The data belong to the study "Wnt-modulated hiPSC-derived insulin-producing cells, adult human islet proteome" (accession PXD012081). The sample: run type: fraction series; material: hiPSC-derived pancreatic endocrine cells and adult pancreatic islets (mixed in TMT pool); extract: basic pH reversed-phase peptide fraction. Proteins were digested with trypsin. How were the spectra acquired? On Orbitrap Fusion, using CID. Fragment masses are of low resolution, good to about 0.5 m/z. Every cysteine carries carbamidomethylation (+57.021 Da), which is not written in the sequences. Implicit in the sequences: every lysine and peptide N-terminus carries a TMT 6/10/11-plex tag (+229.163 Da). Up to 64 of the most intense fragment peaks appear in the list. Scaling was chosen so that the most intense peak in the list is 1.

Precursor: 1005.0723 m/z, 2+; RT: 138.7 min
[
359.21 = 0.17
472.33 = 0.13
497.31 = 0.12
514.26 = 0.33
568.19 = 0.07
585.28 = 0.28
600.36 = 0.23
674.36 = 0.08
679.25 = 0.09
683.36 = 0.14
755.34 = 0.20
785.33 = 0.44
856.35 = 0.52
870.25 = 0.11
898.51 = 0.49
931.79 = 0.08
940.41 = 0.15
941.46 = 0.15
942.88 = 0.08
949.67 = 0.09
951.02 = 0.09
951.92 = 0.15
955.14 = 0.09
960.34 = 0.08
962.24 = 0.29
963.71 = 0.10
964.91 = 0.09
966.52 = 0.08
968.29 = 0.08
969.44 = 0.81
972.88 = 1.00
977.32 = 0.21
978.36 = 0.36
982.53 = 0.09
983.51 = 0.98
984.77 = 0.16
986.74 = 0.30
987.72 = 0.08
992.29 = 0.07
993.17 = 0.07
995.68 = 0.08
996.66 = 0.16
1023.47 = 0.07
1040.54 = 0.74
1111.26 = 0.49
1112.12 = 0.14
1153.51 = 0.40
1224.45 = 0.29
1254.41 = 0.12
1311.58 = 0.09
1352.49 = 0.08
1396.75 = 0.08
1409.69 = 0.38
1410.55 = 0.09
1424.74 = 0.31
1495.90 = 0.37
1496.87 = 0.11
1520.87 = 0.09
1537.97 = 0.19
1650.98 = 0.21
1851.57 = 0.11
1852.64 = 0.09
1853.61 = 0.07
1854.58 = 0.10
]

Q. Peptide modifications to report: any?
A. No, none to report.

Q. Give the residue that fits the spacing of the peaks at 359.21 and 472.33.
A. Peak-to-peak difference 113.12; matches leucine or isoleucine (L/I), residue mass 113.08.

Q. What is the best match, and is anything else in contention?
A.
1. ELQGQIAAITGIAPGGQR [0.99]

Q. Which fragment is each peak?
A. 514.26 (y5) | 585.28 (y6) | 755.34 (y8) | 856.35 (y9) | 1111.26 (y12) | 1224.45 (y13) | 1352.49 (y14) | 1409.69 (y15) | 1537.97 (y16) | 1650.98 (y17) | 359.21 (b1) | 472.33 (b2) | 600.36 (b3) | 785.33 (b5) | 898.51 (b6) | 1153.51 (b9) | 1311.58 (b11) | 1424.74 (b12) | 1495.90 (b13) | 497.31 (y5-NH3) | 568.19 (y6-NH3) | 1396.75 (a12) | 969.44 (y10 or b7) | 1040.54 (y11 or b8) | 1112.12 (y12 13C) | 1410.55 (y15 13C) | 1496.87 (b13 13C)

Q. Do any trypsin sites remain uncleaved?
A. Count: 0.

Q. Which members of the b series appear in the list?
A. b1, b2, b3, b5, b6, b9, b11, b12 and b13.

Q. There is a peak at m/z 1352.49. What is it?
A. That's y14 at m/z 1352.49, in other words the last 14 residues (QIAAITGIAPGGQR), charge 1+.

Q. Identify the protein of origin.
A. Ubiquitin thioesterase OTU1 (YOD1, Q5VVQ6), residues 71 to 88.